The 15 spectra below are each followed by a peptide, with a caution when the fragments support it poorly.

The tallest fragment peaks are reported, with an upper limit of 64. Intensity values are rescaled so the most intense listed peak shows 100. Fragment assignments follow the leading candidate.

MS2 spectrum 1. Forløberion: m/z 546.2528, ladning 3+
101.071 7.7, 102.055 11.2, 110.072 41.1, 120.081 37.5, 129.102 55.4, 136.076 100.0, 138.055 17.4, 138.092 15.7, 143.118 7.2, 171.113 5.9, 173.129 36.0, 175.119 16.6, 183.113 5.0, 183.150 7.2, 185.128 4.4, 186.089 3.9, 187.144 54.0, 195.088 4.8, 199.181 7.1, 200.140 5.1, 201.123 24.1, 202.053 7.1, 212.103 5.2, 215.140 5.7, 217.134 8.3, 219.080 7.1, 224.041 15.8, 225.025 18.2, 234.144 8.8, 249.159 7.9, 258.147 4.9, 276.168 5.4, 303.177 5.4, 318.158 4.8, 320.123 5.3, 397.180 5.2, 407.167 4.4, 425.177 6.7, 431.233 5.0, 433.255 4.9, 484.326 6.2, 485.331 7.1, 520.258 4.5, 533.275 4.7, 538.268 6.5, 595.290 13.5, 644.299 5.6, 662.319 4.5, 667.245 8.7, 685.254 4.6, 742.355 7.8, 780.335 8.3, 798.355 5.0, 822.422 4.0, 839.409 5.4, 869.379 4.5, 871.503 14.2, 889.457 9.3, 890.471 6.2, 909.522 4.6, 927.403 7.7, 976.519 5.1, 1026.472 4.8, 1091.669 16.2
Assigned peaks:
- y1, 175.119
- y2, 303.177
- y4, 595.290
- y5, 742.355
- y6, 839.409
- b6, 685.254
- b7, 798.355
- b4-H2O^2, 219.080
- b6-H2O, 667.245
- b7-H2O, 780.335
- a1, 102.055
- internal GHTE, 425.177
- imm Q, 101.071
- imm H, 110.072
- imm F, 120.081
- imm Y, 136.076
Candidates:
- EMGHTELPFYQ(deam)QR, 60%
- EMGHTELPFYQQ(deam)R, 10%

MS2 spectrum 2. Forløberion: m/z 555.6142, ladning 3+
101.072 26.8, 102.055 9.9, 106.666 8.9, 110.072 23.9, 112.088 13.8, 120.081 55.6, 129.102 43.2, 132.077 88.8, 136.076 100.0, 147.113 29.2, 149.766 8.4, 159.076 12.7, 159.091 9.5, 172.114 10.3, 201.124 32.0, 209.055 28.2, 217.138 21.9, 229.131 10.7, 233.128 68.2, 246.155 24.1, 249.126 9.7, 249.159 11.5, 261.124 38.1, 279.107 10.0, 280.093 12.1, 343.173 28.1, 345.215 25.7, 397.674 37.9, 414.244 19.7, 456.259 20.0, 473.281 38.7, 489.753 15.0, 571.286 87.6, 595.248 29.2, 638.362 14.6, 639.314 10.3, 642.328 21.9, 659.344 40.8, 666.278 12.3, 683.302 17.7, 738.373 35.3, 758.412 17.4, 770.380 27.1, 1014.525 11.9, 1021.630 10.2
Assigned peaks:
- y2, 246.155
- y4, 473.281
- y6, 659.344
- y7, 758.412
- b3, 343.173
- b4, 456.259
- b5, 595.248
- b6, 666.278
- b7^2, 397.674
- y2-NH3, 229.131
- y5-NH3, 571.286
- y6-NH3, 642.328
- imm Q, 101.072
- imm R-NH3, 112.088
Candidates:
- RADLDAQLVADNIAR and an aluminium ion in place of three protons (+23.958 Da), position not fixed by the fragments, 90%

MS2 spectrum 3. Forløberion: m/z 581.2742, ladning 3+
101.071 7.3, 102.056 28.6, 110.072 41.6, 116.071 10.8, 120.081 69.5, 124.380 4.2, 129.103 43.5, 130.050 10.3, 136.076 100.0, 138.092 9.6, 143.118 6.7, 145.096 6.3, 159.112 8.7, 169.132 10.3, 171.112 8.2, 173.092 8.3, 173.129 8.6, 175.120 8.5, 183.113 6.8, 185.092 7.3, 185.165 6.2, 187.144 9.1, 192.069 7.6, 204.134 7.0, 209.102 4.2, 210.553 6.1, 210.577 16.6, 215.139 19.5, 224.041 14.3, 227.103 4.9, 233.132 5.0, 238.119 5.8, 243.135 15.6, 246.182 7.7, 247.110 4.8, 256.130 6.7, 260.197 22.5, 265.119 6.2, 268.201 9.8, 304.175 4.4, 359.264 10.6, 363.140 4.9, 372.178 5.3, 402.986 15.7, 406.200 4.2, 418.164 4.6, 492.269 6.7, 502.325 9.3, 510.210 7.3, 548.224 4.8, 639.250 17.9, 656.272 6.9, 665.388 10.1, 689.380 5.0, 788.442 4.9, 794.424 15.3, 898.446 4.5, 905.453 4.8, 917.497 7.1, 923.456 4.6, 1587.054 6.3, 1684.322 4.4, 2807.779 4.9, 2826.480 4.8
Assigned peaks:
- y2, 260.197
- y3, 359.264
- y4, 502.325
- y5, 665.388
- y6, 794.424
- y7, 923.456
- b5, 656.272
- y1-H2O, 129.103
- y7-H2O, 905.453
- b3-NH3, 363.140
- b4-NH3, 510.210
- b5-NH3, 639.250
- a1, 101.071
- internal E(me)V-CO, 215.139
- internal E(me)V, 243.135
- imm E, 102.056
- imm H, 110.072
- imm F, 120.081
- imm Y, 136.076
Candidates:
- QNHFEYEEYE(me)VLK, 90%
PTMs: methylation on E10; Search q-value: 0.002

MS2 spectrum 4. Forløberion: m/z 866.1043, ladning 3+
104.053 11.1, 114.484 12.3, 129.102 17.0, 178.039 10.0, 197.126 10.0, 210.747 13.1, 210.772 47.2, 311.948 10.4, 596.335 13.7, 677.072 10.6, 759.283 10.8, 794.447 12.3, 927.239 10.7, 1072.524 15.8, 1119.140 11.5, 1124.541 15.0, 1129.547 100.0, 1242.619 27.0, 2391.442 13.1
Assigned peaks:
- y8, 1072.524
- y9, 1129.547
- y10, 1242.619
- b6, 596.335
- b8, 794.447
- b11, 1124.541
- internal PV, 197.126
- imm M, 104.053
Candidates:
- DGKPVVTPSQDMVLGN(deam)YYLTLER, 85%
PTMs: deamidation on N16; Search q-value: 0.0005

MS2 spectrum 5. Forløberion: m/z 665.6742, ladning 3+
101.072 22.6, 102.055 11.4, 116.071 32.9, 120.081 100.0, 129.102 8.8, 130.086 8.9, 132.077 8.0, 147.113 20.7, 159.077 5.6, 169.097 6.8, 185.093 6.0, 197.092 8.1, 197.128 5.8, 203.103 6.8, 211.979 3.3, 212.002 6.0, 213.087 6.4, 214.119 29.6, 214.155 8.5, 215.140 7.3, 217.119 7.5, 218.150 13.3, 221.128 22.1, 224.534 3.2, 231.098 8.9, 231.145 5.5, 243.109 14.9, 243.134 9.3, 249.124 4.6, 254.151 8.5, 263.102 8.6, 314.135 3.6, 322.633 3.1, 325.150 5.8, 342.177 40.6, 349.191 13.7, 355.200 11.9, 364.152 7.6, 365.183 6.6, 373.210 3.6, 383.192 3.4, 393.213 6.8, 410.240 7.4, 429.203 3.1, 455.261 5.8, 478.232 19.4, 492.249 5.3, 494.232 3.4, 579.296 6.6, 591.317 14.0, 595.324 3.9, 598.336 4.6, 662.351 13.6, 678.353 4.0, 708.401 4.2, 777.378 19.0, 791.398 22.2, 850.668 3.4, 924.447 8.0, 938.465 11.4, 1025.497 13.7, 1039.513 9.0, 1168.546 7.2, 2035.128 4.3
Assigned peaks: no assignments
Candidates: not identified

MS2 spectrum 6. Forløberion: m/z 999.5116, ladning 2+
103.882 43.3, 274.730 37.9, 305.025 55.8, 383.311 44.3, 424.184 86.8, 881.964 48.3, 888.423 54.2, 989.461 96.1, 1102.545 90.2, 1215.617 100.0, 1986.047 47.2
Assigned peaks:
- y8, 888.423
- y9, 989.461
- y10, 1102.545
- y11, 1215.617
Candidates:
- DLPDGATIILTNN(deam)VAEQGR, 30%
- DLPDGATIILTN(deam)NVAEQGR, 15%
- DLPDGATIILTNNVAEQ(deam)GR, 10%

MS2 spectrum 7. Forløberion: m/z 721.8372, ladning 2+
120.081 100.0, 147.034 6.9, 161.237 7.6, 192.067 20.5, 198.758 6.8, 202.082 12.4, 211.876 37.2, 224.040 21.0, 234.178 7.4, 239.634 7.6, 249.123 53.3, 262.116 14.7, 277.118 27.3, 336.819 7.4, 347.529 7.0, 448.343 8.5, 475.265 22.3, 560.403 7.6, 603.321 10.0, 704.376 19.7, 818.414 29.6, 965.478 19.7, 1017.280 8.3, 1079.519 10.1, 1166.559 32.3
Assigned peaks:
- y4, 475.265
- y5, 603.321
- y6, 704.376
- y7, 818.414
- y8, 965.478
- y9, 1079.519
- y10, 1166.559
- b2, 277.118
- a2, 249.123
- internal SN, 202.082
- imm F, 120.081
Candidates:
- FESNFNTQATNR(me), 85%
PTMs: methylation on R12; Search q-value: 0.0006

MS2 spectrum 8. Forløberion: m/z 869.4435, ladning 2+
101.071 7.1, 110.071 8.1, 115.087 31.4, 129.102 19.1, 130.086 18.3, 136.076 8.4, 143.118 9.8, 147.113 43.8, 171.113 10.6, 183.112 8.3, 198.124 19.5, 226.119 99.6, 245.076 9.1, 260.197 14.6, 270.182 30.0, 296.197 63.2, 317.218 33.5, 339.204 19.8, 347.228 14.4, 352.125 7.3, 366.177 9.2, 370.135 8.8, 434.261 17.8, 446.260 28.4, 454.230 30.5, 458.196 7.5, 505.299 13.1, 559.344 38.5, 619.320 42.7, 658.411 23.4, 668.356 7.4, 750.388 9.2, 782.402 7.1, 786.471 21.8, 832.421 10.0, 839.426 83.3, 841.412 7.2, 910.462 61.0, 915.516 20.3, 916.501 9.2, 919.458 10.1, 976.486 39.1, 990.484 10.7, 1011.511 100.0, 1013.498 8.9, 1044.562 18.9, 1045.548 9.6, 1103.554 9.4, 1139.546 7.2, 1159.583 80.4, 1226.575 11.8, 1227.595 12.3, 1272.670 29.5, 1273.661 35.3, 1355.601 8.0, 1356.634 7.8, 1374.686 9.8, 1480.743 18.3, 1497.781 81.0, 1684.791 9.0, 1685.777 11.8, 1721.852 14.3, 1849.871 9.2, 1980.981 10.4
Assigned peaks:
- y5, 619.320
- y8, 832.421
- y9, 919.458
- y10, 976.486
- y11, 1139.546
- y12, 1226.575
- y13, 1355.601
- b2, 171.113
- b3, 270.182
- a2, 143.118
- imm Y, 136.076
Candidates:
- GIVIESYGSGGVPFE(me)GR, 35%

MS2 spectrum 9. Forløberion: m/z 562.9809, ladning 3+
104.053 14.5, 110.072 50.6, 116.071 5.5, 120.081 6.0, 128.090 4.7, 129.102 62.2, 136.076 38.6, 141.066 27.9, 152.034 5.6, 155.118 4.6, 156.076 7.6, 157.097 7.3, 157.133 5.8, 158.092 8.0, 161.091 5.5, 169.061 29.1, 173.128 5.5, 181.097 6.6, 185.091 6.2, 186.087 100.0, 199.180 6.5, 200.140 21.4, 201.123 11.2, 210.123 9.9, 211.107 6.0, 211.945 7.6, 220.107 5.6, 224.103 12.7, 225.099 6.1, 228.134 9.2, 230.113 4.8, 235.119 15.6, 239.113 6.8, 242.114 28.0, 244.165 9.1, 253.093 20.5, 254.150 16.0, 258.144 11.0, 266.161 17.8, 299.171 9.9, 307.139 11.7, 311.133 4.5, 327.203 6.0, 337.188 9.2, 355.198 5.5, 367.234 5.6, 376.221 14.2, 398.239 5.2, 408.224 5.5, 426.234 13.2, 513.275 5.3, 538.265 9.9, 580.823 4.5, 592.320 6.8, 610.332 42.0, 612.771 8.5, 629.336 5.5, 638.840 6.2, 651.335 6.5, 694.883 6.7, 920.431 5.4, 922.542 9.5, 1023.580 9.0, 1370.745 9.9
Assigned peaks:
- y3, 376.221
- y4, 513.275
- y5, 610.332
- y8, 922.542
- y9, 1023.580
- y10^2, 580.823
- y12^2, 694.883
- b2, 186.087
- b3, 299.171
- y1-H2O, 129.102
- y2-NH3, 258.144
- y5-H2O, 592.320
- y11-H2O^2, 629.336
- y12-H2O, 1370.745
- b2-NH3, 169.061
- a2, 158.092
- imm H, 110.072
Candidates:
- ANIIDHTALKPHTQK, 99%
PTMs: none; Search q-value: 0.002

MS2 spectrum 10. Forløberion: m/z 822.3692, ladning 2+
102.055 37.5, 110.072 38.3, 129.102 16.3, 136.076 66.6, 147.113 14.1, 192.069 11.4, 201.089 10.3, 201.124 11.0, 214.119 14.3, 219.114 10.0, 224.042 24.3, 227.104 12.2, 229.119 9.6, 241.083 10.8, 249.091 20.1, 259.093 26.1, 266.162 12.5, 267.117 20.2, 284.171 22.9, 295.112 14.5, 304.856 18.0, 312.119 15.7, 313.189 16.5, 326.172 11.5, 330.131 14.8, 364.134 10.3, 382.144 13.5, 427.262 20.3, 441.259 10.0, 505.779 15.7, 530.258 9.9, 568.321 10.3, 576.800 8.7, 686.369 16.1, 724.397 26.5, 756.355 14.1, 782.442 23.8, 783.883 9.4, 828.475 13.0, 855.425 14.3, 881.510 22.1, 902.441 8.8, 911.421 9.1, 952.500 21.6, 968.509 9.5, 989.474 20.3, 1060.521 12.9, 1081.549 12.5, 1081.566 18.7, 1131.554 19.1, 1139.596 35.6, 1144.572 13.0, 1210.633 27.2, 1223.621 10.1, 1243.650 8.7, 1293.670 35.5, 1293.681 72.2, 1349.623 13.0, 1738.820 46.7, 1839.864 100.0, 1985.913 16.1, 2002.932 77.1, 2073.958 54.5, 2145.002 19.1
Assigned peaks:
- y1, 147.113
- y6, 686.369
- y8, 902.441
- y9, 989.474
- y10, 1060.521
- y11, 1131.554
- y13, 1349.623
- b2, 295.112
- b3, 382.144
- y1-H2O, 129.102
- y2-NH3, 201.124
- b3-H2O, 364.134
- a2, 267.117
- imm E, 102.055
- imm Y, 136.076
Candidates:
- YMSMAASTDPEELAK, 98%
PTMs: none; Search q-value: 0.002

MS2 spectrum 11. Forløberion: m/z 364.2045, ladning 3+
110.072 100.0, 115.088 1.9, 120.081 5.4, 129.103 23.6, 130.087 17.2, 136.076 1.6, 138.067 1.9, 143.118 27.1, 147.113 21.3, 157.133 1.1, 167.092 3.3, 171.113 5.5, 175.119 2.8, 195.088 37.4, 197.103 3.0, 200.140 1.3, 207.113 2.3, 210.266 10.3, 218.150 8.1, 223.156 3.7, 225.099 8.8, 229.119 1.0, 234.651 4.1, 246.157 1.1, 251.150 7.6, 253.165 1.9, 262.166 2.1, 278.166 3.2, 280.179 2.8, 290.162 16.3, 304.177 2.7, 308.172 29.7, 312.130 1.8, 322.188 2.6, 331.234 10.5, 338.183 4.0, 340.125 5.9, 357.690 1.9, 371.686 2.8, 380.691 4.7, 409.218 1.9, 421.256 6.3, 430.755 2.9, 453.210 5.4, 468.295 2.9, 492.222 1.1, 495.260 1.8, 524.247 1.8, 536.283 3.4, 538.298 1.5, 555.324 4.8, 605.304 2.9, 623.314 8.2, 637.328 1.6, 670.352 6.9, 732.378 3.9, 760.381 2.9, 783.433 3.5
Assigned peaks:
- y1, 147.113
- y2, 218.150
- y3, 331.234
- y4, 468.295
- y4^2, 234.651
- y5, 555.324
- y5^2, 278.166
- y6, 670.352
- y7, 783.433
- b2, 195.088
- b3, 308.172
- b4, 421.256
- b5, 536.283
- b6, 623.314
- b7, 760.381
- b7^2, 380.691
- y1-H2O, 129.103
- y1-NH3, 130.087
- y2-H2O, 200.140
- y5-NH3, 538.298
- b3-H2O, 290.162
- b6-H2O, 605.304
- b7-H2O^2, 371.686
- a2, 167.092
- a3, 280.179
- a7, 732.378
- internal GI-CO, 143.118
- internal GI, 171.113
- internal SH-CO, 197.103
- internal HL-CO, 223.156
- internal SH, 225.099
- internal LN(deam), 229.119
- internal HL, 251.150
- internal HLA, 322.188
- internal SHL, 338.183
- internal N(deam)SH, 340.125
- internal SHLA, 409.218
- internal LN(deam)SH, 453.210
- imm H, 110.072
Candidates:
- HGILN(deam)SHLAK, 99%
PTMs: deamidation on N5; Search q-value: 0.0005

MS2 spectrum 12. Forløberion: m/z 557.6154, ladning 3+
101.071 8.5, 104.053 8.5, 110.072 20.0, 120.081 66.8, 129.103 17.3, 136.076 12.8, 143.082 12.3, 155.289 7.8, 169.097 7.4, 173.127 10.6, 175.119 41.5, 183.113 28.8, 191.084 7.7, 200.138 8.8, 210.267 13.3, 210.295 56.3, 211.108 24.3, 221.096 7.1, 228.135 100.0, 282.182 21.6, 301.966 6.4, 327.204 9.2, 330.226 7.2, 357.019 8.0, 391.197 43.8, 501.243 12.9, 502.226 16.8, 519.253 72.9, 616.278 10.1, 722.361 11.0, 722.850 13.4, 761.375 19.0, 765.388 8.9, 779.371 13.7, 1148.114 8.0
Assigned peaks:
- y1, 175.119
- y3, 391.197
- y4, 519.253
- y6, 765.388
- y10^2, 616.278
- y12^2, 722.361
- y13^2, 779.371
- b2, 228.135
- b3, 327.204
- y4-H2O, 501.243
- y4-NH3, 502.226
- b2-NH3, 211.108
- a2, 200.138
- imm Q, 101.071
- imm F, 120.081
Candidates:
- LNVLDSIEFVQSER with a sodium ion in place of a proton (+21.982 Da) (unlocalised), 90%

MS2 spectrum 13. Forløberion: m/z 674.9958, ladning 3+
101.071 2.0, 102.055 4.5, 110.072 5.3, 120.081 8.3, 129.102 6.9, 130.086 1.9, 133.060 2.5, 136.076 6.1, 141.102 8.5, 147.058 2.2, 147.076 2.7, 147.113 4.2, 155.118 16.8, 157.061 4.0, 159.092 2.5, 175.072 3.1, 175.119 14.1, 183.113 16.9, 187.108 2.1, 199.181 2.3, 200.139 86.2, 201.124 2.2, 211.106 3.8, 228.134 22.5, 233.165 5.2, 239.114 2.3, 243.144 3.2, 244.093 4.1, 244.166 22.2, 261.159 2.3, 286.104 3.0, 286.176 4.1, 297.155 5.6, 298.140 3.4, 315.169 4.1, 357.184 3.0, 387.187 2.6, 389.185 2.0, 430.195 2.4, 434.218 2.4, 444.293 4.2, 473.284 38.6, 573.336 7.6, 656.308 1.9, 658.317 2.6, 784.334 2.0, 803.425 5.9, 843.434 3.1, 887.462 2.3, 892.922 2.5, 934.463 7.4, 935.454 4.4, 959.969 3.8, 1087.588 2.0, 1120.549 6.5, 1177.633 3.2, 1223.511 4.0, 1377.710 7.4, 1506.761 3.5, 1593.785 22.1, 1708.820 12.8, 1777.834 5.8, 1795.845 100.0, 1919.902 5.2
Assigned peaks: no assignments
Candidates: unassigned

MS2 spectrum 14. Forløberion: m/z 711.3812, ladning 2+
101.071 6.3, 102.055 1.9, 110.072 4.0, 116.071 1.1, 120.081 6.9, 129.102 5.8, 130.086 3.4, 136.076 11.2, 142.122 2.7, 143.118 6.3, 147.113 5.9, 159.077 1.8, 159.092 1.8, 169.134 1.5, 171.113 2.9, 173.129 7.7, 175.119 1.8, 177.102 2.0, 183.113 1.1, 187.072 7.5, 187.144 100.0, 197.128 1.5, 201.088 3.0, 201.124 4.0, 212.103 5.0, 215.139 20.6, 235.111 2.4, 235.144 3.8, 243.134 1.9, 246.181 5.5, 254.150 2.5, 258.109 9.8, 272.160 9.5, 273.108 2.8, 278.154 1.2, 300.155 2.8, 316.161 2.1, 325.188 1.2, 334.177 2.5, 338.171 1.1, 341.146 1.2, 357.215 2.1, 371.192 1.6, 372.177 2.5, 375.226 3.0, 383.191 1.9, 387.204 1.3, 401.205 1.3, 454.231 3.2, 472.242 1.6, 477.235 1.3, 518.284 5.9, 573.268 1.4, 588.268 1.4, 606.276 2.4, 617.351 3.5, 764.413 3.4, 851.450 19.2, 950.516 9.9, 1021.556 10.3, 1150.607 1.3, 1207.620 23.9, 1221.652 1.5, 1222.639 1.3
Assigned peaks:
- y1, 147.113
- y2, 246.181
- y3, 375.226
- y4, 518.284
- y5, 617.351
- y6, 764.413
- y7, 851.450
- y8, 950.516
- y9, 1021.556
- y10, 1150.607
- y11, 1207.620
- b2, 215.139
- b3, 272.160
- b4, 401.205
- b5, 472.242
- y1-H2O, 129.102
- y1-NH3, 130.086
- y3-H2O, 357.215
- b2-H2O, 197.128
- b3-H2O, 254.150
- b4-H2O, 383.191
- b5-H2O, 454.231
- a2, 187.144
- internal LG-CO, 143.118
- internal GE-CO, 159.077
- internal LG, 171.113
- internal GE, 187.072
- internal EA, 201.088
- internal VE(me), 243.134
- internal GEA, 258.109
- internal E(me)E, 273.108
- internal LGE, 300.155
- internal VSF, 334.177
- internal LGEA, 371.192
- internal VE(me)E, 372.177
- internal SFVE(me), 477.235
- imm E, 102.055
- imm F, 120.081
Candidates:
- TLGEAVSFVE(me)EVK, 90%
PTMs: methylation on E10; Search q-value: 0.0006

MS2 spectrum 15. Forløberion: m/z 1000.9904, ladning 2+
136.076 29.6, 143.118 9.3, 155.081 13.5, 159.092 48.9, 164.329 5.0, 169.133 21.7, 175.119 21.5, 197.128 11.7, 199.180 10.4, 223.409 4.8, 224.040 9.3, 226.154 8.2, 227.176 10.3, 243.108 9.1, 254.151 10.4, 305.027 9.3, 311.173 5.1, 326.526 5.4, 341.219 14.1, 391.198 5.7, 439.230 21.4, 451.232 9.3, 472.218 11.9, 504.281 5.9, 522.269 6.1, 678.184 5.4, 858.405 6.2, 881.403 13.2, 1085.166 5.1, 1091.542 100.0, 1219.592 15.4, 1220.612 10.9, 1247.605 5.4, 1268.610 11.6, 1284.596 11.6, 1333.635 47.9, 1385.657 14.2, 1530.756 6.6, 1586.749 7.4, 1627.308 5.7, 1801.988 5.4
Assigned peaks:
- y1, 175.119
- y3, 451.232
- y4, 522.269
- y7, 881.403
- y9, 1091.542
- y10, 1219.592
- y11, 1333.635
- b4, 472.218
- internal GP, 155.081
- internal PV-CO, 169.133
- internal PV, 197.128
- internal NQ, 243.108
- internal GPV, 254.151
- internal PVN, 311.173
- internal PVNQ, 439.230
- imm W, 159.092
Candidates:
- IDWGPVNQPISE(me)EAFER, 45%
- IDWGPVNQPISEE(me)AFER, 45%

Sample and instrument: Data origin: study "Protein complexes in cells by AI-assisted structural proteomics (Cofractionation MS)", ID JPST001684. The sample material stems from Bacillus subtilis subsp. subtilis str. 168. Protease: trypsin. The instrument was Q Exactive.